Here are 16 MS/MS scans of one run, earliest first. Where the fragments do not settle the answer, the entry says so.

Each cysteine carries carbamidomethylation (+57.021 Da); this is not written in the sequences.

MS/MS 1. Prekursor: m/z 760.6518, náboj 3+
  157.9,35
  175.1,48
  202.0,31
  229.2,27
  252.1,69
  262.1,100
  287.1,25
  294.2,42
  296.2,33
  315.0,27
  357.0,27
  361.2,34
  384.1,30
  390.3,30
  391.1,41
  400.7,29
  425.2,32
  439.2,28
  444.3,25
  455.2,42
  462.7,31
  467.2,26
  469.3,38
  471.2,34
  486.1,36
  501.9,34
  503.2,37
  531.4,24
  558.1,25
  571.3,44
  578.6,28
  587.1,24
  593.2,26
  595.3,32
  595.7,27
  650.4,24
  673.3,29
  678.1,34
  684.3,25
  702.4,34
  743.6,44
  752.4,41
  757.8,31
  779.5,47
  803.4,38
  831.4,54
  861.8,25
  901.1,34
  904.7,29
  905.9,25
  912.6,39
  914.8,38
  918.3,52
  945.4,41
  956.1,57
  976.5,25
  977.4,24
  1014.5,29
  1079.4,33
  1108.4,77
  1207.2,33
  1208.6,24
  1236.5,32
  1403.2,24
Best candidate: SRINSSGESGDES[Phospho]DEFLQSR
Reliability: high
Other contenders: SRINSSGES[Phospho]GDESDEFLQSR (very low)
The fragments leave the site open.
Bonds covered: 13 of 19
Fragment ions for the first candidate: 175.1 -> y1 | 262.1 -> y2 | 390.3 -> y3 | 503.2 -> y4 | 650.4 -> y5 | 779.5 -> y6 | 531.4 -> y8++ | 595.7 -> y9++ | 861.8 -> y15++ | 357.0 -> b3 | 471.2 -> b4 | 558.1 -> b5 | 831.4 -> b8 | 918.3 -> b9 | 684.3 -> b7-H2O | 702.4 -> b7 or b14-H3PO4++

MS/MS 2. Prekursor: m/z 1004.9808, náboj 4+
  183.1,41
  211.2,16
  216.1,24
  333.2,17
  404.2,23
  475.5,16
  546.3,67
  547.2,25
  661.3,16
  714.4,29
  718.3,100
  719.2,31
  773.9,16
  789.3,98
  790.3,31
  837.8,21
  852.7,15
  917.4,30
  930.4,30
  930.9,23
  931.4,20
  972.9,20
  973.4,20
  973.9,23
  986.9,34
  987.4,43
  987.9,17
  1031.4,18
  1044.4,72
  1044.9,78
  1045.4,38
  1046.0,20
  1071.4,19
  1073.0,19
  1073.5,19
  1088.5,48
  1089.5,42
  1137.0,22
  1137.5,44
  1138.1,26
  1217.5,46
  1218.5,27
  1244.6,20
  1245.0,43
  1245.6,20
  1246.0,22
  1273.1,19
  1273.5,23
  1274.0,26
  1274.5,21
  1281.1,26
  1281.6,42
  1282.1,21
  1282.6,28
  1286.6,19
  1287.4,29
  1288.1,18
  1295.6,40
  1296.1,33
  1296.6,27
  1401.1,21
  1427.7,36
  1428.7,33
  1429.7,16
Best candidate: FREIQQELSSGRNEGQLN[Deamidated]GETNTPIEGNQAGDAAASAR
Reliability: low
Other contenders: FREIQQELSSGRN[Deamidated]EGQLNGETNTPIEGNQAGDAAASAR (very low); FREIQQELSSGRNEGQ[Deamidated]LNGETNTPIEGNQAGDAAASAR (very low)
The fragments leave the site open.
Fragment ions for the first candidate: 333.2 -> y3 | 404.2 -> y4 | 661.3 -> y7 | 718.3 -> y8 | 789.3 -> y9 | 917.4 -> y10 | 1031.4 -> y11 | 1088.5 -> y12 | 1217.5 -> y13 | 1427.7 -> y15 | 714.4 -> y15++ | 773.9 -> b13++ | 837.8 -> b14++ | 930.4 -> b16++ | 987.4 -> b17++ | 1044.9 -> b18++ | 1073.5 -> b19++ | 1137.5 -> b20++ | 1245.0 -> b22++ | 1295.6 -> b23++ | 1401.1 -> b25++ | 1281.6 -> b37+++ | 1286.6 -> b23-H2O++ | 546.3 -> y6 or b4 | 719.2 -> y8 isotope | 790.3 -> y9 isotope | 1089.5 -> y12 isotope | 1218.5 -> y13 isotope | 1428.7 -> y15 isotope

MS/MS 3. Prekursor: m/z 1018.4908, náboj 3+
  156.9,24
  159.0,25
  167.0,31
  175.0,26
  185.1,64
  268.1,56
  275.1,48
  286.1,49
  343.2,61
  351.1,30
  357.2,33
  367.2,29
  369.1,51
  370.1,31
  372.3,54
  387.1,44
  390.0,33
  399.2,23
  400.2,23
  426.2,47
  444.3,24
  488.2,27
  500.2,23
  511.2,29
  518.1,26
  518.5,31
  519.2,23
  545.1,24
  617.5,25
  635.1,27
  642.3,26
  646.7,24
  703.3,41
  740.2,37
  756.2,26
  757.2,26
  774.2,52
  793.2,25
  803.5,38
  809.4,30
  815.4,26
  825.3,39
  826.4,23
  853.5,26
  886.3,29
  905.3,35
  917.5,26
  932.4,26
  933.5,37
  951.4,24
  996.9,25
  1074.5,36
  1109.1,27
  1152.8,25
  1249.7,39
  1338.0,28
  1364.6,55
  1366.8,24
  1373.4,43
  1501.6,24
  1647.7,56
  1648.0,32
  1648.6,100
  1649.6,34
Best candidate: DSGSDTASAIIPSTTPSVDSDDESVVKDKK via the M+2 peak
Reliability: high
Other contenders: none found
Bonds covered: 10 of 29
Fragment ions: 275.1 -> y2 | 390.0 -> y3 | 518.1 -> y4 | 803.5 -> y7 | 932.4 -> y8 | 1249.7 -> y11 | 1364.6 -> y12 | 1647.7 -> y15 | 1074.5 -> y20++ | 905.3 -> b10 | 1501.6 -> b16 | 500.2 -> y4-H2O | 815.4 -> y15-H2O++ | 545.1 -> b6-H2O | 774.2 -> b9-H2O | 175.0 -> a2 | 617.5 -> y17+++ or y5

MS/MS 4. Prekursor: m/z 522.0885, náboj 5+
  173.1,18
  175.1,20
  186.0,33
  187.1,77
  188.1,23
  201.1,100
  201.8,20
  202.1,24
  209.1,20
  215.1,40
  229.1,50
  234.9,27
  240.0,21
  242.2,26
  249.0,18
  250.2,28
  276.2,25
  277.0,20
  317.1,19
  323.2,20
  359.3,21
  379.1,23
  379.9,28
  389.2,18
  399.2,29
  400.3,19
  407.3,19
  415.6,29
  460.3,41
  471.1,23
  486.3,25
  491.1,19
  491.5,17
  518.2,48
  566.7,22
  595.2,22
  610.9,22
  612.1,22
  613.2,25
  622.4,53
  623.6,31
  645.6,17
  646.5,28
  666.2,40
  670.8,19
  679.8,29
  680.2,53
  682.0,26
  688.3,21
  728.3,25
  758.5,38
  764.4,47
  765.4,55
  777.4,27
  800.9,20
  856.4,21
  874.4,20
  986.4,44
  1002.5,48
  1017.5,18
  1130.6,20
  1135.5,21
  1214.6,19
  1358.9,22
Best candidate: VEGIVHPTTAEIDLKEDIGKALEK via the M+1 peak
Reliability: very high
Other contenders: none found
Bonds covered: 14 of 23
Fragment ions: 276.2 -> y2 | 389.2 -> y3 | 460.3 -> y4 | 323.2 -> y6++ | 758.5 -> y7 | 379.9 -> y7++ | 1002.5 -> y9 | 1130.6 -> y10 | 622.4 -> y11++ | 1358.9 -> y12 | 680.2 -> y12++ | 491.5 -> y13+++ | 800.9 -> y14++ | 986.4 -> y18++ | 229.1 -> b2 | 399.2 -> b4 | 682.0 -> b13++ | 201.1 -> a2 | 518.2 -> precursor-H2O^5

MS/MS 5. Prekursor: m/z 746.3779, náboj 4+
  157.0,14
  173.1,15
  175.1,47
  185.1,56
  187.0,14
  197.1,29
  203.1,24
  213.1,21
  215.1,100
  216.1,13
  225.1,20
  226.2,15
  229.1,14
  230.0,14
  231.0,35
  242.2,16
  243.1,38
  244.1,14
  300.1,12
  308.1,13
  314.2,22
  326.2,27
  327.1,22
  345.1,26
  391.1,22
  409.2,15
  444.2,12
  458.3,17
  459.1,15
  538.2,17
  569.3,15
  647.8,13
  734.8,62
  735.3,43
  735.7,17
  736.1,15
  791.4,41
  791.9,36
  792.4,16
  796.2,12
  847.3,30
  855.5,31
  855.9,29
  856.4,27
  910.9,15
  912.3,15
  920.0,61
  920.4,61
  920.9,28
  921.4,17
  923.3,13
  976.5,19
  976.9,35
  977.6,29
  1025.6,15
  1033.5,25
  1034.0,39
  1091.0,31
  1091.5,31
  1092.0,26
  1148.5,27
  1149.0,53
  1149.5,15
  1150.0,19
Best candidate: ELTTEIDNN[Deamidated]IEQISSYKSEITELRR
Reliability: low
Other contenders: ELTTEIDN[Deamidated]NIEQISSYKSEITELRR (very low); ELTTEIDNNIEQ[Deamidated]ISSYKSEITELRR (very low)
The fragments leave the site open.
Fragment ions for the first candidate: 175.1 -> y1 | 444.2 -> y3 | 734.8 -> y12++ | 791.4 -> y13++ | 855.5 -> y14++ | 920.4 -> y15++ | 976.9 -> y16++ | 1091.5 -> y18++ | 1149.0 -> y19++ | 243.1 -> b2 | 314.2 -> y2-NH3 | 225.1 -> b2-H2O | 326.2 -> b3-H2O | 215.1 -> a2 | 1034.0 -> y17++ or b18++

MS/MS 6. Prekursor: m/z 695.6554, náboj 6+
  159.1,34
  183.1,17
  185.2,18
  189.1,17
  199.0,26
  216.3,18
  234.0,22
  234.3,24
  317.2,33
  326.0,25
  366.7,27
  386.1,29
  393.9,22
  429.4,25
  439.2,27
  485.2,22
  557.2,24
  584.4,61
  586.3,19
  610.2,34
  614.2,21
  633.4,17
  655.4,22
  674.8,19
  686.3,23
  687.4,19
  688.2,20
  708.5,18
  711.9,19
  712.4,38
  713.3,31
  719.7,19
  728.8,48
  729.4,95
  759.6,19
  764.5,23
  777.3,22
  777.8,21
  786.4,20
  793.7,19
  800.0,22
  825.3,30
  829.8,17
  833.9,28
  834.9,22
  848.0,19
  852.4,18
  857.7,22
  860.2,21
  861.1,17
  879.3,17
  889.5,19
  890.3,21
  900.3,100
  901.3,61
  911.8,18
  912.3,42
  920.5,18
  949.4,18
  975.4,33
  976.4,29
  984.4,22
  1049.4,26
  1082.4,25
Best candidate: GGSLRGGAEDPSKEDPLQIMGHLTSEDGDHFSDVHFDSK via the M+1 peak
Reliability: high
Other contenders: none found
Bonds covered: 5 of 38
Fragment ions: 234.3 -> y2 | 633.4 -> y5 | 317.2 -> y5++ | 900.3 -> b10 | 728.8 -> b15++ | 833.9 -> b17++ | 901.3 -> b10 isotope

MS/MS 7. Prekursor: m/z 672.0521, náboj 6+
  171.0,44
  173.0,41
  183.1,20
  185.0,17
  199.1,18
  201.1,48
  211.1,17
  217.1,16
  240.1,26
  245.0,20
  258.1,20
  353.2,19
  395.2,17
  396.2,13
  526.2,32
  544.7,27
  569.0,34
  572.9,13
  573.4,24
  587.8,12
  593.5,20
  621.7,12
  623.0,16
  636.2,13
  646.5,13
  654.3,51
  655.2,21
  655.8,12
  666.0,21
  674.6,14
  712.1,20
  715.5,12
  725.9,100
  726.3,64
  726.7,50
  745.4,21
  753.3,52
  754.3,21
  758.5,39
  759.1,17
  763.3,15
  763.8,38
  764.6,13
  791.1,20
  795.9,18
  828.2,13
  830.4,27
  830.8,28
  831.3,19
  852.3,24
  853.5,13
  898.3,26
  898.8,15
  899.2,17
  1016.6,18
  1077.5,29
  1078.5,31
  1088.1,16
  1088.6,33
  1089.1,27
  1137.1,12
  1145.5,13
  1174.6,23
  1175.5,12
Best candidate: AVSILPLLGHGVPRLPPGRKPPGPPPGPPPPQVVQMYGR via the M+1 peak
Reliability: high
Other contenders: none found
Bonds covered: 10 of 38
Fragment ions: 395.2 -> y3 | 526.2 -> y4 | 654.3 -> y5 | 753.3 -> y6 | 852.3 -> y7 | 1077.5 -> y9 | 1174.6 -> y10 | 587.8 -> y10++ | 171.0 -> b2 | 258.1 -> b3 | 1078.5 -> b21++ | 240.1 -> b3-H2O | 353.2 -> b4-H2O | 636.2 -> y5-H2O or y11++ | 655.2 -> y5 isotope | 754.3 -> y6 isotope | 1175.5 -> y10 isotope

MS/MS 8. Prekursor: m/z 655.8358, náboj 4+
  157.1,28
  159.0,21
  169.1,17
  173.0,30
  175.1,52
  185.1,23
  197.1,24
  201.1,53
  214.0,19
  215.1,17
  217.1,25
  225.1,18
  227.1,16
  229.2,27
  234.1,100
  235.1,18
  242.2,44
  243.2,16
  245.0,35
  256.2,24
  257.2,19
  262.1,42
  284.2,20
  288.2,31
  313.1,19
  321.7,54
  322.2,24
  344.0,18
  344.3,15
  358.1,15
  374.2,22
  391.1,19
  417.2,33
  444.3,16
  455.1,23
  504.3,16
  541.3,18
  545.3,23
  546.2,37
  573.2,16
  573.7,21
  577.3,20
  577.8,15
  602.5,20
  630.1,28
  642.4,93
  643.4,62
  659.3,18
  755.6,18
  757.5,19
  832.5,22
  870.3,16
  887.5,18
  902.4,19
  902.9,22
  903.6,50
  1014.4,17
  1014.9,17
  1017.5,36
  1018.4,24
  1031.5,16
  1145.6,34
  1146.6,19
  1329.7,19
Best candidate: NFEALQIDDIMAIKMEDPKEIR via the M+1 peak
Reliability: very high
Other contenders: none found
Bonds covered: 13 of 21
Fragment ions: 175.1 -> y1 | 288.2 -> y2 | 417.2 -> y3 | 545.3 -> y4 | 642.4 -> y5 | 321.7 -> y5++ | 757.5 -> y6 | 1017.5 -> y8 | 1145.6 -> y9 | 630.1 -> y10++ | 1329.7 -> y11 | 902.9 -> y15++ | 262.1 -> b2 | 391.1 -> b3 | 157.1 -> y1-H2O | 374.2 -> b3-NH3 | 234.1 -> a2 | 1018.4 -> y8 isotope | 1146.6 -> y9 isotope

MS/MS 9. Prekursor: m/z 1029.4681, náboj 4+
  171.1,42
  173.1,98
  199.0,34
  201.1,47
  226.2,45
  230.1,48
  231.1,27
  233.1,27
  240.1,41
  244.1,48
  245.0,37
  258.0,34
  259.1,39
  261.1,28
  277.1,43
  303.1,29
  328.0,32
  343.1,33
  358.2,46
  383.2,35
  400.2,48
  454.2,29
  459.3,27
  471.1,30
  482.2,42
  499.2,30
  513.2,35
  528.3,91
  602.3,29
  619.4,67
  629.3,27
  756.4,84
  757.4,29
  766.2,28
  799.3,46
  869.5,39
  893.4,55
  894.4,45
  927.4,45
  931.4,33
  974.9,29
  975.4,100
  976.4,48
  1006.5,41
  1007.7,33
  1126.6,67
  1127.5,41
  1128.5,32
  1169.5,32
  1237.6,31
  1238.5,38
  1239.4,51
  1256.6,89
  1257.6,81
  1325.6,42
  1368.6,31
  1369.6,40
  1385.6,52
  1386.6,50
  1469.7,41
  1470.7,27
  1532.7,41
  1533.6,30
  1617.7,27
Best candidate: SLGSLPKVEETDMEDEFEQPTMSFESYLSYDQ[Deamidated]PRK via the M+1 peak
Reliability: moderate
Other contenders: SLGSLPKVEETDMEDEFEQ[Deamidated]PTMSFESYLSYDQPRK via the M+1 peak (very low)
Fragment ions for the first candidate: 303.1 -> y2 | 400.2 -> y3 | 894.4 -> y7 | 1257.6 -> y10 | 1386.6 -> y11 | 975.4 -> y16++ | 201.1 -> b2 | 258.0 -> b3 | 1256.6 -> b12 | 240.1 -> b3-H2O | 173.1 -> a2 | 230.1 -> a3 | 629.3 -> y10++ or b12++ | 1369.6 -> b13-H2O or y11-NH3

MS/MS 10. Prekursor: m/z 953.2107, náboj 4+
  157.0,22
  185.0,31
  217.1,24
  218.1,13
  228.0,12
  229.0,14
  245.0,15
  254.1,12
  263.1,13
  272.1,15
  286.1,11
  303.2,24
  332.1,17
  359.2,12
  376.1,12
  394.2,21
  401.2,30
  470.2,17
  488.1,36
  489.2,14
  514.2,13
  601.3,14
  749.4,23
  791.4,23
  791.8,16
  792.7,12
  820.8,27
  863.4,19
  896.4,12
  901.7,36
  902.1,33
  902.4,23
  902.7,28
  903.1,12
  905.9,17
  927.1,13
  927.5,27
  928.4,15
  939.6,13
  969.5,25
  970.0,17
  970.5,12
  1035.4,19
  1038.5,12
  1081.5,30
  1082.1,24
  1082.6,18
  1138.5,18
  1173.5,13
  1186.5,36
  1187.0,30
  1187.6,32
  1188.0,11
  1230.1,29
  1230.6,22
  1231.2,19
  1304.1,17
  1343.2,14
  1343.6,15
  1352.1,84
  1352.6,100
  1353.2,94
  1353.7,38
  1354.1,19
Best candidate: SPSTDIFDMIPFSPISHQSSMPTRN[Deamidated]GTQPPPVPSR
Reliability: moderate
Other contenders: SPSTDIFDMIPFSPISHQSSMPTR[Deamidated]NGTQPPPVPSR (very low)
The fragments leave the site open.
Fragment ions for the first candidate: 359.2 -> y3 | 749.4 -> y7 | 1035.4 -> y10 | 905.9 -> y17++ | 969.5 -> y18++ | 1038.5 -> y19++ | 1081.5 -> y20++ | 1138.5 -> y21++ | 1186.5 -> y22++ | 1230.1 -> y23++ | 1304.1 -> y24++ | 1352.6 -> y25++ | 901.7 -> y25+++ | 939.6 -> y26+++ | 185.0 -> b2 | 272.1 -> b3 | 488.1 -> b5 | 601.3 -> b6 | 863.4 -> b8 | 254.1 -> b3-H2O | 470.2 -> b5-H2O | 157.0 -> a2 or y1-H2O | 489.2 -> b5 isotope

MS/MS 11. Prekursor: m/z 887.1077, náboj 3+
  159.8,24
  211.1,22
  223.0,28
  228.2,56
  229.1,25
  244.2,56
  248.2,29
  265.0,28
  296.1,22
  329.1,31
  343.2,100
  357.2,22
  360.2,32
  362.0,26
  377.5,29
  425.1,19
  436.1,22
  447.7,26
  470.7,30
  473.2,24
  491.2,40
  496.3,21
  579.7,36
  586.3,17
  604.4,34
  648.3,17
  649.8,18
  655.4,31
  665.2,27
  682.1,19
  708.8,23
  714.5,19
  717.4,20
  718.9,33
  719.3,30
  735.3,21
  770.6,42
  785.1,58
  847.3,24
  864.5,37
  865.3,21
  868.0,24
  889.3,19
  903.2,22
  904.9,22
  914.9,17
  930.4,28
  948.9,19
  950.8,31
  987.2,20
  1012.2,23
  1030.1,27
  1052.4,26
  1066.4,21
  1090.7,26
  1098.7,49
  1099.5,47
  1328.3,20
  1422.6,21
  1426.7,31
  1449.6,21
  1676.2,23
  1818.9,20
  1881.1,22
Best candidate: VQDLFCSVGLNVNN[Deamidated]PHFLIMQGR
Reliability: low
Other contenders: VQDLFCSVGLNVN[Deamidated]NPHFLIMQGR (very low); VQDLFCSVGLN[Deamidated]VNNPHFLIMQGR (very low)
The fragments leave the site open.
Fragment ions for the first candidate: 360.2 -> y3 | 491.2 -> y4 | 604.4 -> y5 | 717.4 -> y6 | 864.5 -> y7 | 1098.7 -> y9 | 1426.7 -> y12 | 770.6 -> y13++ | 948.9 -> y17++ | 228.2 -> b2 | 343.2 -> b3 | 473.2 -> y4-H2O | 211.1 -> b2-NH3 | 586.3 -> b5-NH3 or y5-H2O | 735.3 -> a6 or y19+++

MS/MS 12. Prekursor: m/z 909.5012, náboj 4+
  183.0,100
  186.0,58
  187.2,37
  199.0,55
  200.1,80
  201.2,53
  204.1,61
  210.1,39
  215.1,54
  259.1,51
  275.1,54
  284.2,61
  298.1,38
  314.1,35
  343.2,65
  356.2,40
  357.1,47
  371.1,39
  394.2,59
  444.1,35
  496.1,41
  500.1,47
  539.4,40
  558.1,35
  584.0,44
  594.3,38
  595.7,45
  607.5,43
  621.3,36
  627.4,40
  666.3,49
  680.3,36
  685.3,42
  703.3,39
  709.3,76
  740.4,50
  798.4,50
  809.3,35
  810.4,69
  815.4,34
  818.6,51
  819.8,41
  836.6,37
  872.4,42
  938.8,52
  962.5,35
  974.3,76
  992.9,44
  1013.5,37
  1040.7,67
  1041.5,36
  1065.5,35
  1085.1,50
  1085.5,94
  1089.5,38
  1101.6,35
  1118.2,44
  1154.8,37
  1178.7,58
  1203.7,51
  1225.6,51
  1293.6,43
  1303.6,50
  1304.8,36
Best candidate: LKNTGLLLLSEVALGQCNELLEANPKAEGLLQGK via the M+1 peak
Reliability: moderate
Other contenders: LKNTGLLLLSEVALGQCN[Deamidated]ELLEANPKAEGLLQGK (very low)
Either deamidation, or the instrument picked a heavier isotope.
Fragment ions for the first candidate: 204.1 -> y2 | 558.1 -> y5 | 815.4 -> y8 | 1040.7 -> y10 | 1154.8 -> y11 | 1225.6 -> y12 | 992.9 -> y18++ | 1085.5 -> y20++ | 356.2 -> b3 | 627.4 -> b6 | 740.4 -> b7 | 186.0 -> y2-H2O | 314.1 -> y3-H2O or b6++ | 1041.5 -> y10 isotope

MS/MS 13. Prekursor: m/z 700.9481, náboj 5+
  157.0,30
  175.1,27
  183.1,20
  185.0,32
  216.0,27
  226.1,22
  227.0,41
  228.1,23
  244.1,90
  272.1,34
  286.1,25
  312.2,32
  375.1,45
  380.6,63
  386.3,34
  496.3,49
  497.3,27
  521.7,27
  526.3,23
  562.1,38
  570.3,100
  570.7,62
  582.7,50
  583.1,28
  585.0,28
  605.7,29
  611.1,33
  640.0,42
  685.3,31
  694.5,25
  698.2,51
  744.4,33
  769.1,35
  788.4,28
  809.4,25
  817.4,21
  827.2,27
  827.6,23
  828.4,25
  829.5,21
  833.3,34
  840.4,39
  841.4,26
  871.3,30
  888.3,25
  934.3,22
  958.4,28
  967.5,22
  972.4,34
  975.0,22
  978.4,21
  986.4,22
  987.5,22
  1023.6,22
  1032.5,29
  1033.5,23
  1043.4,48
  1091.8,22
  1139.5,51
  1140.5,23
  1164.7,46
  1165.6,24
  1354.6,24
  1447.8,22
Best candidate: DQMIKGAIEVLIREYSSELNAPSQESDSHPR via the M+1 peak
Reliability: high
Other contenders: DQMIKGAIEVLIREYSSELN[Deamidated]APSQESDSHPR (very low)
Either deamidation, or the instrument picked a heavier isotope.
Bonds covered: 16 of 30
Fragment ions for the first candidate: 175.1 -> y1 | 272.1 -> y2 | 496.3 -> y4 | 611.1 -> y5 | 698.2 -> y6 | 521.7 -> y9++ | 1139.5 -> y10 | 570.3 -> y10++ | 605.7 -> y11++ | 827.6 -> y15++ | 871.3 -> y16++ | 244.1 -> b2 | 375.1 -> b3 | 744.4 -> b7 | 986.4 -> b9 | 967.5 -> b17++ | 1032.5 -> b18++ | 809.4 -> y7-H2O | 226.1 -> b2-H2O | 227.0 -> b2-NH3 | 840.4 -> b8-NH3 | 216.0 -> a2 | 841.4 -> b8-NH3 isotope | 1140.5 -> y10 isotope

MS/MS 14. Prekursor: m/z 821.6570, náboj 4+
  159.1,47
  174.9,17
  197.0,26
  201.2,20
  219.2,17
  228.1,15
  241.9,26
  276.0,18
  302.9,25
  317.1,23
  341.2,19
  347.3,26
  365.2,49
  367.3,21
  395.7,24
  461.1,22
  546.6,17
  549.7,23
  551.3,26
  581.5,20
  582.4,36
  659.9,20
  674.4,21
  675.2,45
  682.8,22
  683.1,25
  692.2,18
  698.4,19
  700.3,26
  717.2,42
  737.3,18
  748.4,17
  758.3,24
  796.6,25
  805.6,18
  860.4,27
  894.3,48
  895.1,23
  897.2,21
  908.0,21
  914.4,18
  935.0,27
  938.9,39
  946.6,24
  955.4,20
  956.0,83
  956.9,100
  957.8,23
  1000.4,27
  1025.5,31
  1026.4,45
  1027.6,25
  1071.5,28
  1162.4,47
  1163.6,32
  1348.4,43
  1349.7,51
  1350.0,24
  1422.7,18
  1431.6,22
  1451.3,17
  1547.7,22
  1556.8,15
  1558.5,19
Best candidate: KVDKHLCEEENLLQVVWHSMQDEFIR via the M+1 peak
Reliability: high
Other contenders: none found
Bonds covered: 6 of 25
Fragment ions: 174.9 -> y1 | 1025.5 -> y8 | 1162.4 -> y9 | 1348.4 -> y10 | 675.2 -> y10++ | 894.3 -> y14++ | 228.1 -> b2 | 748.4 -> b12++ | 159.1 -> Imm-W | 1163.6 -> y9 isotope

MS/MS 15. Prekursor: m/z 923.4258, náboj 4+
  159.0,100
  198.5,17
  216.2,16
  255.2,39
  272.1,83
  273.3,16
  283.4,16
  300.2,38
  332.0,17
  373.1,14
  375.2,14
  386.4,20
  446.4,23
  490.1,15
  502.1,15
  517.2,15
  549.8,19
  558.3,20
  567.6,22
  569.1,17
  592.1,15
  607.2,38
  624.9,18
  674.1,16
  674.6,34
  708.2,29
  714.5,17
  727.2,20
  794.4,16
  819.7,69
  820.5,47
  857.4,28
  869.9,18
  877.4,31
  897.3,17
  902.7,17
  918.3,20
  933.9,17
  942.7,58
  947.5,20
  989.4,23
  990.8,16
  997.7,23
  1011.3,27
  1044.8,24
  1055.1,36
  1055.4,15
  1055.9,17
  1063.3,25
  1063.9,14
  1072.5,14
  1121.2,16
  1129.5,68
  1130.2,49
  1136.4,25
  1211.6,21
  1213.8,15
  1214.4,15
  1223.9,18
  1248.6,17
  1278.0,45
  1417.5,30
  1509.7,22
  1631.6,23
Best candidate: WILDTDIFNEWMNEEDYEVDEN[Deamidated]RKPVSFR
Reliability: very low
Other contenders: WILDTDIFNEWMNEEDYEVDENRKPVSFR[Deamidated] (very low)
The fragments leave the site open.
Fragment ions for the first candidate: 567.6 -> y9++ | 1248.6 -> y10 | 674.6 -> y11++ | 942.7 -> y15++ | 1063.9 -> y17++ | 1129.5 -> y18++ | 1417.5 -> y22++ | 300.2 -> b2 | 857.4 -> b7 | 272.1 -> a2 | 1055.1 -> y25+++ or y17-H2O++ | 159.0 -> Imm-W

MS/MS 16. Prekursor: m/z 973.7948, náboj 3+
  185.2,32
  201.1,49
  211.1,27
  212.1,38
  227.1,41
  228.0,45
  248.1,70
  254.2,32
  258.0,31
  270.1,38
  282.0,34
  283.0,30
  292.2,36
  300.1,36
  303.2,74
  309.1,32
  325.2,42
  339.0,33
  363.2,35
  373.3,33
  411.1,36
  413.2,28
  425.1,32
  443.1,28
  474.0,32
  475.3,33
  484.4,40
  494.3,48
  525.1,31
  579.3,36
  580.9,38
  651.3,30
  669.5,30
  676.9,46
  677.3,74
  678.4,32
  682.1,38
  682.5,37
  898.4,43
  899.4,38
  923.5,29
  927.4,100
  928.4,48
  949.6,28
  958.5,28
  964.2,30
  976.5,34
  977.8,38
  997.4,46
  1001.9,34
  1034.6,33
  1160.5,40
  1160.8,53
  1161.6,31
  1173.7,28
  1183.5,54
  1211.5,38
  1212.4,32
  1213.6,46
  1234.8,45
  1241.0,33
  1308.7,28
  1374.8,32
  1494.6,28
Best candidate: SGAKYGLPDSLAILSEMGEVTDGMMDTK via the M+3 peak
Reliability: high
Other contenders: none found
Bonds covered: 11 of 27
Fragment ions: 248.1 -> y2 | 363.2 -> y3 | 494.3 -> y4 | 682.1 -> y6 | 898.4 -> y8 | 997.4 -> y9 | 1183.5 -> y11 | 254.2 -> b5++ | 677.3 -> b7 | 976.5 -> b10 | 1160.5 -> b12 | 580.9 -> b12++ | 958.5 -> b10-H2O | 678.4 -> b7 isotope

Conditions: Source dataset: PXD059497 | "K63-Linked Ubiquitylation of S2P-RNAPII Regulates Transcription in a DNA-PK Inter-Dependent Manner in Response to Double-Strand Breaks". The sample comes from Homo sapiens. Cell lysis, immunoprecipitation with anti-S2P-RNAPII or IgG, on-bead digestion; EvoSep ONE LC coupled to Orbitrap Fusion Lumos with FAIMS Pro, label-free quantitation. Conditions of this sample: strain: U2OS; material: cell lysate immunoprecipitate; treatment: untreated control; antibody: control IgG; extract: immunoprecipitation, on-bead digestion. The digestion used trypsin. Acquisition: HCD on Orbitrap Fusion Lumos. Fragment masses are of low resolution, good to about 0.5 m/z.